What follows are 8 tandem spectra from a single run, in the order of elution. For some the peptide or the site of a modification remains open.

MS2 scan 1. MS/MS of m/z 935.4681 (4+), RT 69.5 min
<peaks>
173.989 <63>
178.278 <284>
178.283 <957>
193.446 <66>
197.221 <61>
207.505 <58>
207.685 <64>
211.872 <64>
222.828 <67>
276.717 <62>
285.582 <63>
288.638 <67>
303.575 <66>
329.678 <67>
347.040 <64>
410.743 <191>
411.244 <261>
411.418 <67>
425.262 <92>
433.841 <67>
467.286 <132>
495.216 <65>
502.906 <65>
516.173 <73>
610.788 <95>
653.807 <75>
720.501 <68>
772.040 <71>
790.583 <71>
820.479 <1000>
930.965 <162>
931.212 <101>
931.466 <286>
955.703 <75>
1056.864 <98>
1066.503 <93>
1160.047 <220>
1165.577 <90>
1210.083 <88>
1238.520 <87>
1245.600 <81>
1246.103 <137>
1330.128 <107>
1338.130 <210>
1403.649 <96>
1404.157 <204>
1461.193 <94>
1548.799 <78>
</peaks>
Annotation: 410.743 [y7++]; 425.262 [y3]; 467.286 [y8++]; 610.788 [b10++]; 820.479 [y7]; 930.965 [precursor-H2O++++]; 931.212 [precursor-NH3++++]; 931.466 [precursor-NH3++++ isotope]; 1056.864 [y27+++]; 1160.047 [b19++]; 1338.130 [b23++]; 1403.649 [b24++]; 1404.157 [b24++ isotope]
Match: EKIEADEELYLIDVREDEEVAEGMIPQAVHIR (toss-up)

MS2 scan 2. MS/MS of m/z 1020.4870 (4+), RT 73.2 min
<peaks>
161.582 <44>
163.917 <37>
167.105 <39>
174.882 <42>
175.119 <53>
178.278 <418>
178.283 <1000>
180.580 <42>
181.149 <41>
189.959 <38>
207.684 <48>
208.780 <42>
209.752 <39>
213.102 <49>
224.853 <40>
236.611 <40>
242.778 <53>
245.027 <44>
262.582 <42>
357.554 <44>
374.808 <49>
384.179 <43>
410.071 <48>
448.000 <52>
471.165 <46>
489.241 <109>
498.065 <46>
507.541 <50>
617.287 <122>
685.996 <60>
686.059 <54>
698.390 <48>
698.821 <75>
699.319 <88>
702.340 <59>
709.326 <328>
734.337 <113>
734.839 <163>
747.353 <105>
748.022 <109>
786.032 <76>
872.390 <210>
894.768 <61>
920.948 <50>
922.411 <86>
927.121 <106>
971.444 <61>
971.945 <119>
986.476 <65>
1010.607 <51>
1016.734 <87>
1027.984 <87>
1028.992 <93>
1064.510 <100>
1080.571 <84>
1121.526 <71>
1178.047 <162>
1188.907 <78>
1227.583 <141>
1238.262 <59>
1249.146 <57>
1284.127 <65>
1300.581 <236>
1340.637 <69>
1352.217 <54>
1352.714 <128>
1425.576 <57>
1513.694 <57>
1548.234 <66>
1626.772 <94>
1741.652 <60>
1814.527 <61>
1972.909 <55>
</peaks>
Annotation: 175.119 [y1]; 236.611 [y4-NH3++]; 471.165 [internal-HEM(ox)G]; 489.241 [y4]; 617.287 [b11++]; 698.821 [b12++]; 699.319 [b12++ isotope]; 709.326 [y6]; 734.337 [b13++]; 734.839 [b13++ isotope]; 747.353 [b20+++]; 872.390 [y7]; 927.121 [b26+++]; 971.444 [b17++]; 971.945 [b17++ isotope]; 1027.984 [b18++]; 1300.581 [y11]; 1340.637 [b25++]; 1513.694 [y13]; 1626.772 [y14]
Match: HGDQIHEM(ox)GIVYAPDYVINAGGVINVADELYGYNAER (very likely)
Bond coverage: 14 of 36
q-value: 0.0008
Order not shown by the fragments: H1-V11, P14-V17, N19-A20, G21-V23, A27-L30, G32-Y33, N34-E36

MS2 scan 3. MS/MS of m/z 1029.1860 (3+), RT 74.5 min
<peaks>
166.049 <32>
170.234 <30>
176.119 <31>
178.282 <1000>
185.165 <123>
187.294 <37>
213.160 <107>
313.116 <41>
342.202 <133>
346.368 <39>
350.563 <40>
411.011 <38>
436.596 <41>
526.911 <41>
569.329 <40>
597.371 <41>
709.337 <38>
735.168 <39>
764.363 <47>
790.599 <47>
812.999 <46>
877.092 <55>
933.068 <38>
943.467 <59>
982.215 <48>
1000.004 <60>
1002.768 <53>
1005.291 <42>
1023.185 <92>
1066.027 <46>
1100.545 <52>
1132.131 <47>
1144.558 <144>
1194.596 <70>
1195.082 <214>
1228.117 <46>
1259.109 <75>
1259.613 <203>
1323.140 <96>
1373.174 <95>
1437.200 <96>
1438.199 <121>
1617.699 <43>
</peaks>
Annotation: 185.165 [a2]; 213.160 [b2]; 342.202 [b3]; 569.329 [b5]; 943.467 [y16++]; 1000.004 [y17++]; 1023.185 [precursor-H2O+++]; 1144.558 [y20++]; 1194.596 [y10]; 1195.082 [y21++]; 1259.109 [y22++]; 1259.613 [y22++ isotope]; 1323.140 [y23++]; 1437.200 [y25++]
Match: LVEVQQTSAMLTTFNEVDMTAVM(ox)NLRK (toss-up); else LVEVQQTSAMLTTFNEVDM(ox)TAVMNLRK (toss-up)
Same sequence; the site is what is uncertain.

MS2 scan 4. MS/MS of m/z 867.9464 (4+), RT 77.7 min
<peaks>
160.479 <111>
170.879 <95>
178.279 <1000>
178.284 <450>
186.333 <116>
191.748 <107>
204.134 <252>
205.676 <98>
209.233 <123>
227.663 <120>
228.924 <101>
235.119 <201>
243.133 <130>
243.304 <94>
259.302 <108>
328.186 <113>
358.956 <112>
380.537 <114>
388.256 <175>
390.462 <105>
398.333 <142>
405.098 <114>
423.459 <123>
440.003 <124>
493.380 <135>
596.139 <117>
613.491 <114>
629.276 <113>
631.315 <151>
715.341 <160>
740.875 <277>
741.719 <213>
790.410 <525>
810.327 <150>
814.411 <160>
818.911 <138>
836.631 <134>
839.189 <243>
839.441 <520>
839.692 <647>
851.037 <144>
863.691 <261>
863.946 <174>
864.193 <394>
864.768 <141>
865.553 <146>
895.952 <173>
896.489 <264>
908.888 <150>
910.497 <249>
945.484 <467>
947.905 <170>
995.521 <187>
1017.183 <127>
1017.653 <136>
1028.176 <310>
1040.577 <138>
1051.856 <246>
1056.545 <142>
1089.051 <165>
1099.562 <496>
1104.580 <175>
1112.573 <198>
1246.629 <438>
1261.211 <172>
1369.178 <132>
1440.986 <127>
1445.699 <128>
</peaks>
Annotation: 204.134 [y2]; 388.256 [y4]; 631.315 [y11++]; 740.875 [b12++]; 741.719 [y20+++]; 790.410 [b13++]; 839.189 [y29++++]; 839.441 [y29++++ isotope]; 839.692 [y29++++ 2nd isotope]; 863.691 [precursor-NH3++++]; 863.946 [precursor-NH3++++ isotope]; 864.193 [precursor-NH3++++ 2nd isotope]; 895.952 [y16++]; 896.489 [b15++]; 945.484 [y17++]; 1099.562 [b9]; 1104.580 [b19++]; 1246.629 [b10]
Match: DLREELITEFPHVVLLTSDESWRAEDALGK (very likely)
Bond coverage: 10 of 29
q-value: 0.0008
Order not shown by the fragments: L2-E9, P11-H12, L16-D19, E20-D26, A27-L28, G29-K30

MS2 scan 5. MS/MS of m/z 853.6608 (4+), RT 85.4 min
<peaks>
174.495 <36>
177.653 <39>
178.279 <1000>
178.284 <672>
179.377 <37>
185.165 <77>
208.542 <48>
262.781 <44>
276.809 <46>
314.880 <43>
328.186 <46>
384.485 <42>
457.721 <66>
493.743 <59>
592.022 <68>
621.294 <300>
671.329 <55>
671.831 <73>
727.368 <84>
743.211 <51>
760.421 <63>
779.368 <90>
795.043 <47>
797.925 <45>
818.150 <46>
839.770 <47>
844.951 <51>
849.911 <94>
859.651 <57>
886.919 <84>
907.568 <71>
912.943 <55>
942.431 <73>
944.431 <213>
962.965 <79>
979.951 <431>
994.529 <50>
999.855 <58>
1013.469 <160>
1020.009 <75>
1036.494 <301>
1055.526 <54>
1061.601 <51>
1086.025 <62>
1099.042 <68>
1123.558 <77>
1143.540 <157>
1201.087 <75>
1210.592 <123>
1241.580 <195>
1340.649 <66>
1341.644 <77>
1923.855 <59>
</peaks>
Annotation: 185.165 [a2]; 328.186 [b3]; 621.294 [b11++]; 727.368 [b13++]; 760.421 [y6]; 779.368 [b7]; 886.919 [y14++]; 942.431 [b8]; 944.431 [y15++]; 979.951 [y16++]; 1013.469 [b9]; 1036.494 [y17++]; 1086.025 [y18++]; 1123.558 [y9]; 1143.540 [y19++]; 1210.592 [y10]; 1241.580 [b11]; 1340.649 [b12]; 1341.644 [b12 isotope]
Match: VLDEHANYALDVLADMFFHSTFDENELKK (very likely)
Bond coverage: 13 of 28
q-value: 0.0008
Order not shown by the fragments: V1-D3, E4-N7, M16-H19, T21-D23, E24-K29

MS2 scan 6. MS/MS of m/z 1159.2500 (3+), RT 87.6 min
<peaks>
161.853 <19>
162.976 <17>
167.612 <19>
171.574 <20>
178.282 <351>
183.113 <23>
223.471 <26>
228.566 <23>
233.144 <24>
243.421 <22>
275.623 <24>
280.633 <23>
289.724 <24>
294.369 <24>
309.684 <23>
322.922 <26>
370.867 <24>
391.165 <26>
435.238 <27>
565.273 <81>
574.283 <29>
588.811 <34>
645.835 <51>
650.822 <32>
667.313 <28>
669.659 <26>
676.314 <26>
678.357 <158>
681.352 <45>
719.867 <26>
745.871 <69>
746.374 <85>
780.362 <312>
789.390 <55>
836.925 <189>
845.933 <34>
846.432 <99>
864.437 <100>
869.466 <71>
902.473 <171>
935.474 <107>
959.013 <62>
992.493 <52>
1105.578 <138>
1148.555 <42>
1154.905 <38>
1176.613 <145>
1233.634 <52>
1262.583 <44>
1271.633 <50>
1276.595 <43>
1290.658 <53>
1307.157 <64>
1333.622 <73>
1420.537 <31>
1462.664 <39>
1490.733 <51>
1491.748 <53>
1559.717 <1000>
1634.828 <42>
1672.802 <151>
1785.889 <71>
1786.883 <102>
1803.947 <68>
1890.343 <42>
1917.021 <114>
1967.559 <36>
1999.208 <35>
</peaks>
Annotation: 435.238 [y7++]; 565.273 [b6]; 574.283 [y9++]; 588.811 [b12++]; 645.835 [b14++]; 667.313 [y11++]; 678.357 [b7]; 681.352 [b15++]; 745.871 [b16++]; 746.374 [b16++ isotope]; 780.362 [y13++]; 789.390 [b17++]; 836.925 [b18-H2O++]; 845.933 [b18++]; 846.432 [b8-H2O]; 864.437 [b8]; 869.466 [y7]; 902.473 [b19++]; 935.474 [b9]; 959.013 [b20++]; 992.493 [b10]; 1105.578 [b11]; 1176.613 [b12]; 1233.634 [b13]; 1262.583 [y10]; 1290.658 [b14]; 1333.622 [y11]; 1462.664 [y12]; 1490.733 [b16]; 1491.748 [y28++]; 1559.717 [y13]; 1672.802 [y14]; 1785.889 [y15]; 1786.883 [y15 isotope]; 1803.947 [b19]; 1917.021 [b20]
Match: HAGDIALWAGLAGGAESILIPEADYDMHEIIAR (near certain)
Bond coverage: 21 of 32
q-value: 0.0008
Order not shown by the fragments: H1-I5, Y25-D26, M27-R33

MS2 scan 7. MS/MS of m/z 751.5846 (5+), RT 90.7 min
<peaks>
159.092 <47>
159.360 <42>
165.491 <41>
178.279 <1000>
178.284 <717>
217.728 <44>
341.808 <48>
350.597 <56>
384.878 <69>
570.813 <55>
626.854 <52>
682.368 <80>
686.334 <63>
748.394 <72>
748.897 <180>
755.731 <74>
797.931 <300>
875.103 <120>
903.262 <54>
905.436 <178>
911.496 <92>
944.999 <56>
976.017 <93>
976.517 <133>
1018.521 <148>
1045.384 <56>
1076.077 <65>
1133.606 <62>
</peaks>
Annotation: 626.854 [y11++]; 682.368 [y12-NH3++]; 748.394 [y13++]; 755.731 [y20+++]; 797.931 [y14++]; 875.103 [y23+++]; 905.436 [b7]; 911.496 [y16++]; 976.017 [y17++]; 976.517 [y17++ isotope]; 1018.521 [b8]; 1076.077 [y19++]
Match: LRIEDYDLLNDENSIENIVDQIASVIHDNQKK (very likely)
Bond coverage: 10 of 31
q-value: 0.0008
Order not shown by the fragments: L1-D7, N10-E12, S14-I15, N17-I18, D20-Q21, I22-K32

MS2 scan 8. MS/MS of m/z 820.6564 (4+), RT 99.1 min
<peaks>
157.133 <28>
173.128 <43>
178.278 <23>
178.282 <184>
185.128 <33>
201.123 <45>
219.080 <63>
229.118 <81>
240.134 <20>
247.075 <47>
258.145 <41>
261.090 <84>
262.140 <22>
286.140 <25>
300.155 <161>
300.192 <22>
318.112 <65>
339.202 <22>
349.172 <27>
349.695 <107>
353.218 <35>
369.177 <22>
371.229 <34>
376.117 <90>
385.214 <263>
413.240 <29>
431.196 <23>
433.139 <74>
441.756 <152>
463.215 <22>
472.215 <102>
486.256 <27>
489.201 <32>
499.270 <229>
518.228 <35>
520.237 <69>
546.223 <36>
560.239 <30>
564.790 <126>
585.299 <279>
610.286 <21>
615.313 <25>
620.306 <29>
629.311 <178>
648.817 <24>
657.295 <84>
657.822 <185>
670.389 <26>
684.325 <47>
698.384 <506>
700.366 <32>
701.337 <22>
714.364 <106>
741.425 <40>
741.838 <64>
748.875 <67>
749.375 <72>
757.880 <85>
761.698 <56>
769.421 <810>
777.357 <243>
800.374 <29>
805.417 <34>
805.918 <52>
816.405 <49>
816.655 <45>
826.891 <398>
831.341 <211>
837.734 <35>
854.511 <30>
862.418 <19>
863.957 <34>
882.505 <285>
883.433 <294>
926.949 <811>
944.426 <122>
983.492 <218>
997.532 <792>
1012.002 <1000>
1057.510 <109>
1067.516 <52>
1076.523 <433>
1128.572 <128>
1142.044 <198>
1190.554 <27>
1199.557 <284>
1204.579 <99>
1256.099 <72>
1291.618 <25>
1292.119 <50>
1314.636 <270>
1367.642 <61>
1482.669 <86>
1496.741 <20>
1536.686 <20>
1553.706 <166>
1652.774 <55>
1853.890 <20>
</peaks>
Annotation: 157.133 [internal-LA-CO]; 173.128 [internal-IS-CO]; 185.128 [internal-LA]; 201.123 [internal-IS]; 219.080 [internal-DM-CO]; 229.118 [internal-DI]; 240.134 [internal-GIS-H2O]; 247.075 [internal-DM]; 258.145 [internal-GIS]; 261.090 [internal-ME]; 262.140 [y2]; 286.140 [internal-VAD]; 300.155 [internal-ALD]; 300.192 [internal-SLV]; 318.112 [internal-MEG]; 349.172 [y3]; 349.695 [b6++]; 371.229 [internal-GISL]; 376.117 [internal-DME]; 385.214 [b7++]; 413.240 [internal-DILA]; 431.196 [internal-ALDM]; 433.139 [internal-DMEG]; 441.756 [b8++]; 463.215 [y4]; 472.215 [b4]; 489.201 [internal-LDME]; 499.270 [b9++]; 520.237 [y5]; 564.790 [b10++]; 585.299 [b5]; 620.306 [b11-H2O++]; 629.311 [b11++]; 648.817 [b12-H2O++]; 657.295 [y6]; 657.822 [b12++]; 670.389 [a6]; 684.325 [y11++]; 698.384 [b6]; 714.364 [b13++]; 741.425 [a7]; 741.838 [y12++]; 748.875 [b14-H2O++]; 749.375 [b14-H2O++ isotope]; 757.880 [b14++]; 761.698 [y20+++]; 769.421 [b7]; 777.357 [y13++]; 805.417 [b15-H2O++]; 805.918 [b15-H2O++ isotope]; 816.405 [precursor-NH3++++]; 816.655 [precursor-NH3++++ isotope]; 826.891 [y14++]; 831.341 [y7]; 837.734 [y22+++]; 854.511 [a8]; 863.957 [b16++]; 882.505 [b8]; 883.433 [y15++]; 926.949 [y16++]; 944.426 [y8]; 983.492 [y17++]; 997.532 [b9]; 1012.002 [y18++]; 1057.510 [y9]; 1067.516 [y19-H2O++]; 1076.523 [y19++]; 1128.572 [b10]; 1142.044 [y20++]; 1190.554 [y21-H2O++]; 1199.557 [y21++]; 1204.579 [y10]; 1256.099 [y22++]; 1291.618 [y23++]; 1292.119 [y23++ isotope]; 1314.636 [b12]; 1367.642 [y11]; 1482.669 [y12]; 1496.741 [b14-H2O]; 1536.686 [y13-NH3]; 1553.706 [y13]; 1652.774 [y14]
Match: RAEDILALDMEGISLVADYFLIC[+71.0371]HGNSDK (very likely)

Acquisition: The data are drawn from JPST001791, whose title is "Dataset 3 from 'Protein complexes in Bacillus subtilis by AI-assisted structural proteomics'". The analysed material came from Bacillus subtilis subsp. subtilis str. 168. Conditions of this sample: strain: 168; material: cells, soluble proteome; treatment: in-cell crosslinking with DSSO; extract: crosslinked peptides enriched by cation exchange and size exclusion chromatography. Digestion: trypsin. The instrument was Orbitrap Fusion Lumos.